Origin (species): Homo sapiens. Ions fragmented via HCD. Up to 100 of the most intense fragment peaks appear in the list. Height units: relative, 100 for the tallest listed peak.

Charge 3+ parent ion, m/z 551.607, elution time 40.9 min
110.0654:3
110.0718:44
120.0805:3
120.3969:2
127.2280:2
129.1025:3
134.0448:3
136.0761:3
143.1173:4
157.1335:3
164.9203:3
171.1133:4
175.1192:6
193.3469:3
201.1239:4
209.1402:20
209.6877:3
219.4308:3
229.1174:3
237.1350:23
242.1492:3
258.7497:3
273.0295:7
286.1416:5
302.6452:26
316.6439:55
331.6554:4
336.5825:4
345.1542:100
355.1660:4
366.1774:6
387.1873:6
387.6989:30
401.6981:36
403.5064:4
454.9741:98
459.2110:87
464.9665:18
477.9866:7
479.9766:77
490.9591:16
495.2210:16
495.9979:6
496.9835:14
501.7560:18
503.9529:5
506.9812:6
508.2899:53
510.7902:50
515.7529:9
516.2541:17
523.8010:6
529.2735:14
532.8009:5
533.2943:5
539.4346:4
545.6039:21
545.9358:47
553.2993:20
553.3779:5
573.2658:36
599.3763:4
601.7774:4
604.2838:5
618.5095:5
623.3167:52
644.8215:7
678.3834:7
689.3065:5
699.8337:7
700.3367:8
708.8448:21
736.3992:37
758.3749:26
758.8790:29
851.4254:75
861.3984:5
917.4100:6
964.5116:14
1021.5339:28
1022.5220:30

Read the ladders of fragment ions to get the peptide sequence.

The precursor is at m/z 551.607, its charge is 3+, and its neutral mass is 1651.799 Da.

Reading from the C-terminal end, the y series starts at water plus a proton (19.018):
y1 175.1192: +156.1014 = R
y(n) 508.2899: +333.1707 = a gap of unknown composition
y(n) 623.3167: +115.0268 = D
y(n) 736.3992: +113.0825 = L/I
y(n) 851.4254: +115.0262 = D
y(n) 964.5116: +113.0862 = L/I
y(n) 1021.5339: +57.0223 = G
Spacing between the final y ion and MH+: 631.27 = a gap of unknown composition

b ions in order from the N-terminus, measured from a proton (1.007):
b2 237.1350: +236.1277 = tentatively H + V, order unknown
b3 366.1774: +129.0424 = E
b4 495.2210: +129.0436 = E
b6 689.3065: +194.0855 = tentatively G + H, order unknown
b8 917.4100: +228.1035 = tentatively D + L/I, or E + V, or M + P, or N + N, order unknown

Across the two ladders, b 495.2210 to the complement of y 1021.5339: 137.06 = H

Reading, N- to C-terminus: [236.1277]EEHGLDLD[333.1707]R (unresolved stretches are given as masses). Read L as L or I.

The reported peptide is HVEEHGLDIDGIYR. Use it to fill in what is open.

The gap of 236.1277 is HV, calculated 236.127.
The gap of 333.1707 is GIY, calculated 333.169.
Calculated mass 1651.795 Da; observed 1651.799 Da.

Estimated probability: 0.99
Explained peaks:
* 175.12 = y1
* 508.29 = y4
* 623.32 = y5
* 736.40 = y6
* 851.43 = y7
* 964.51 = y8
* 1021.53 = y9
* 708.84 = y12++
* 758.37 = y13++
* 237.14 = b2
* 366.18 = b3
* 495.22 = b4
* 316.64 = b5++
* 689.31 = b6
* 345.15 = b6++
* 401.70 = b7++
* 917.41 = b8
* 459.21 = b8++
* 515.75 = b9++
* 573.27 = b10++
* 601.78 = b11++
* 699.83 = y12-H2O++
* 700.34 = y12-NH3++
* 110.07 = b2-H2O++
* 209.14 = a2
* 545.60 = prec-H2O+++
* 545.94 = prec-NH3+++
* 143.12 = internal-GL-CO
* 171.11 = internal-GL
* 201.12 = internal-VE-CO
* 229.12 = internal-VE
* 286.14 = internal-GLD
* 110.07 = immonium H
* 136.08 = immonium Y
* 758.88 = y13++ isotope